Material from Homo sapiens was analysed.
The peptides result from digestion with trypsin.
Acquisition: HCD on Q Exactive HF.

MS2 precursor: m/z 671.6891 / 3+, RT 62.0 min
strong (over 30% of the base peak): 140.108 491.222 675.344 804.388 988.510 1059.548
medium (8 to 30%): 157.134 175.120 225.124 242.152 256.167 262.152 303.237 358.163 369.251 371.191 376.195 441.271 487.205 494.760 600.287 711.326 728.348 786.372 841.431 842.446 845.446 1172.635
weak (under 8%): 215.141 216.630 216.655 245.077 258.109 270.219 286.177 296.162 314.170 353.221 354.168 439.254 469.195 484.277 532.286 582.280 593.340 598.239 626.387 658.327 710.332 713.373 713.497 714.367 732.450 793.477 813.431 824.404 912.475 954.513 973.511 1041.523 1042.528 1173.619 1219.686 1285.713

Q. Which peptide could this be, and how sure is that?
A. IQELEDLLAK[Propionyl]EK[Propionyl]DNSR, 90%

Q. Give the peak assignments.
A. {"y1": 175.120, "b2-NH3": 225.124, "b2": 242.152, "internal-ED": 245.077, "internal-AK[Propionyl]": 256.167, "internal-QE": 258.109, "y2": 262.152, "internal-K[Propionyl]E-CO": 286.177, "internal-K[Propionyl]E-H2O": 296.162, "internal-K[Propionyl]E": 314.170, "b3-NH3": 354.168, "internal-LED": 358.163, "internal-LAK[Propionyl]": 369.251, "b3": 371.191, "y3": 376.195, "b4": 484.277, "internal-ELED": 487.205, "y4": 491.222, "y7^2": 494.760, "y5-NH3": 658.327, "y5": 675.344, "b6-H2O": 710.332, "b6-NH3": 711.326, "b6": 728.348, "y6-H2O": 786.372, "y6": 804.388, "y13-NH3^2": 813.431, "b7-NH3": 824.404, "b7": 841.431, "b8": 954.513, "y7": 988.510, "y8-H2O": 1041.523, "y8-NH3": 1042.528, "y8": 1059.548, "y9": 1172.635, "y10": 1285.713}

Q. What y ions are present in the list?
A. y1, y2, y3, y4, y5, y6, y7, y8, y9 and y10.

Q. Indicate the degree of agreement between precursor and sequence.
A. The computed m/z is 671.6881; the error is therefore +1.4 ppm.

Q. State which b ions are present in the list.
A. b2, b3, b4, b6, b7 and b8.

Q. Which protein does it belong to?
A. Lamin-B1 (LMNB1, P20700), residues 321 to 336.